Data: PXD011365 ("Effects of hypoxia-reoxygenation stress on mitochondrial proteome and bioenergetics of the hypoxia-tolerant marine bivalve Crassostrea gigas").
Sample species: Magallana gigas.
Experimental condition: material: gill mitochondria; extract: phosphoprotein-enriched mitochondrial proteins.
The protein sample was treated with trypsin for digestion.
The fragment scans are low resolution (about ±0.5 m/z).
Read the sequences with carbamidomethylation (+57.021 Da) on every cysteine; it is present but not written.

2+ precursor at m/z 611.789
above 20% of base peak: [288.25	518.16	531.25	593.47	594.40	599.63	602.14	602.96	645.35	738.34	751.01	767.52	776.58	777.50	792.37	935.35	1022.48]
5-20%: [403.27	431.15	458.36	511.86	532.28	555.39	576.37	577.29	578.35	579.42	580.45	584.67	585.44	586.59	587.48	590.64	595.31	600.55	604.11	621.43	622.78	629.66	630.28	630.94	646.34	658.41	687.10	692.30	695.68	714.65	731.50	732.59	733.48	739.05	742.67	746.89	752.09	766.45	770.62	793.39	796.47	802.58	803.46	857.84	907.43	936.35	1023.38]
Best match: LSDDFNGADLR (confident, 99%)
Chemical formula: C51H79N15O20
Explained intensity: 36%
Backbone bonds with an ion: 8 of 10
Neutral mass: 1221.563 Da
Order not shown by the fragments: G7-A8, L10-R11
Fragment ions: 288.25 = y2, 403.27 = y3, 431.15 = b4, 511.86 = y9++, 531.25 = y5, 532.28 = y5 M+1, 555.39 = y10++, 578.35 = b5, 602.96 = parent-H2O++, 645.35 = y6, 646.34 = y6 M+1, 692.30 = b6, 792.37 = y7, 793.39 = y7 M+1, 907.43 = y8, 935.35 = b9, 936.35 = b9 M+1, 1022.48 = y9, 1023.38 = y9 M+1